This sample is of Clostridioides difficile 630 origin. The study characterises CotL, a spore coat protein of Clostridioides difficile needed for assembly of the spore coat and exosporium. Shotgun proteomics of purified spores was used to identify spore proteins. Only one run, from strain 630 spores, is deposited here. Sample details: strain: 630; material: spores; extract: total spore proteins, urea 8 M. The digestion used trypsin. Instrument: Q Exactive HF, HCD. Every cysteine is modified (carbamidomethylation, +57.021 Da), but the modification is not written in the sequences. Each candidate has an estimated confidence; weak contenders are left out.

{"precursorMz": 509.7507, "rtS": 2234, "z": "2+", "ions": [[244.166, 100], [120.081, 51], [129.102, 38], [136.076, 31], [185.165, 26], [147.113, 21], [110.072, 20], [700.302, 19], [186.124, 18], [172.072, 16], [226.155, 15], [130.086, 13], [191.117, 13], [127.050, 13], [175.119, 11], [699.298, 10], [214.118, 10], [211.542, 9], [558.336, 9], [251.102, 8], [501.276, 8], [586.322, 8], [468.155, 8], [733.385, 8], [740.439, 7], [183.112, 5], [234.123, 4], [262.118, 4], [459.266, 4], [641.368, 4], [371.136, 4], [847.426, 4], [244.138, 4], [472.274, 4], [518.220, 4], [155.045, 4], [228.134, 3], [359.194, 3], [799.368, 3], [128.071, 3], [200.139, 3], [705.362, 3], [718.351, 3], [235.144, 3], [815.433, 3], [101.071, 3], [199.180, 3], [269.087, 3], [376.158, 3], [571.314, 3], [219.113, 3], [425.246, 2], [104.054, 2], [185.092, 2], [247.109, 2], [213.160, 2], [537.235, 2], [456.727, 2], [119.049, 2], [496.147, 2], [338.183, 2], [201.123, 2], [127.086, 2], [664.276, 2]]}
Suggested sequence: GNNFNLDPK
Estimated probability: 99%
Close rivals: n/a
PTMs: none
Calculated mass: 1017.4880 Da
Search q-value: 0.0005
Protein match: Glutathione hydrolase proenzyme (ggt, Q18C54)
Organism: Clostridioides difficile
What each peak is: immonium F = 120.081 | y1-H2O = 129.102 | y1-NH3 = 130.086 | y1 = 147.113 | b2-NH3 = 155.045 | b2 = 172.072 | y2-H2O = 226.155 | y2 = 244.166 | b3-NH3 = 269.087 | y3 = 359.194 | y4 = 472.274 | y5 = 586.322 | y6 = 733.385 | y7 = 847.426